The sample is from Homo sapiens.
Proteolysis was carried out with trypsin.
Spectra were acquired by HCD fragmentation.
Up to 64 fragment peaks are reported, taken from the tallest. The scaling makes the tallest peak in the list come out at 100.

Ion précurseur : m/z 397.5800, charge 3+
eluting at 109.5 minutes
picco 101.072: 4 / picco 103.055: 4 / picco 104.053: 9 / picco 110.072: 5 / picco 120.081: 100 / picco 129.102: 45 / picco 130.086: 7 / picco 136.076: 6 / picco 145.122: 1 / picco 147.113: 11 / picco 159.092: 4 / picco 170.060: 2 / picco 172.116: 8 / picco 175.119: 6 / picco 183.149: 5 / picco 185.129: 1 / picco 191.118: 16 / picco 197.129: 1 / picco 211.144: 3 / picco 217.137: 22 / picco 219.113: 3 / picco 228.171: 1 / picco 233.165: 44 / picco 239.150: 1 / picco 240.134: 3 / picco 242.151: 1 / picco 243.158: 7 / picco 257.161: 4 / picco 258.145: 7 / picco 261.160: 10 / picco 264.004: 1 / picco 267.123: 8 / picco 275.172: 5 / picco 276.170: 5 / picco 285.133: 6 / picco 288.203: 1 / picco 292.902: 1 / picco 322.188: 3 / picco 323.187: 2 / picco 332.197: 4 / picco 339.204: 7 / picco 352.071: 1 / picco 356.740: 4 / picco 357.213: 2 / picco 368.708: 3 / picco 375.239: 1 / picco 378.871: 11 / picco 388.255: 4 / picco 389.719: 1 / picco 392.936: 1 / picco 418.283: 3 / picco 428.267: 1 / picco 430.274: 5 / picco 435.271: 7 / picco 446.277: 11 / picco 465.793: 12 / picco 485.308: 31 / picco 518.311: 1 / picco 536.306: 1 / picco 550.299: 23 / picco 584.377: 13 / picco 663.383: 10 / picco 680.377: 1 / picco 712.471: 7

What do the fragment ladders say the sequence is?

The precursor is at m/z 397.5800, its charge is 3+, and its neutral mass is 1189.718 Da.

Beginning at water plus a proton (19.018), read the y ions from the C-terminus:
y1 147.113: +128.095 = K
y2 275.172: +128.059 = Q
y3 388.255: +113.083 = L/I
y4 485.308: +97.053 = P
y5 584.377: +99.069 = V
y6 712.471: +128.094 = K
The whole peptide (MH+) lies 478.25 above the last y ion, matching a gap, left open

The b-ion series, read from the N-terminus, with a start of 1.007 (one proton):
b2 261.160: +260.153 = tentatively F + L/I, order unknown
b3 332.197: +71.037 = A

Across the two ladders, b 332.197 to the complement of y 712.471: 147.06 = F

Together the steps give <gap 260.153>AFKVPLQK, with each open stretch written as its mass. Read L as L or I.

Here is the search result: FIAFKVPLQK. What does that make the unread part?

- FI: calculated 260.152, observed 260.153
Total: 1189.722 Da calculated, 1189.718 Da from the precursor.

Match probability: 0.99
Assignments: 101.07: Q immonium | 120.08: F immonium | 129.10: y1-H2O | 130.09: y1-NH3 | 147.11: y1 | 183.15: int PL-CO | 185.13: int IA | 191.12: int AF-CO | 197.13: int VP | 211.14: int PL | 219.11: int AF | 228.17: int KV | 233.17: a2 | 242.15: int LQ | 243.16: y4^2+ | 257.16: y2-H2O | 258.15: y2-NH3 | 261.16: b2 | 275.17: y2 | 276.17: int FK | 332.20: b3 | 339.20: int PLQ | 356.74: y6^2+ | 375.24: int FKV | 388.26: y3 | 430.27: y7^2+ | 446.28: int AFKV | 465.79: y8^2+ | 485.31: y4 | 584.38: y5 | 712.47: y6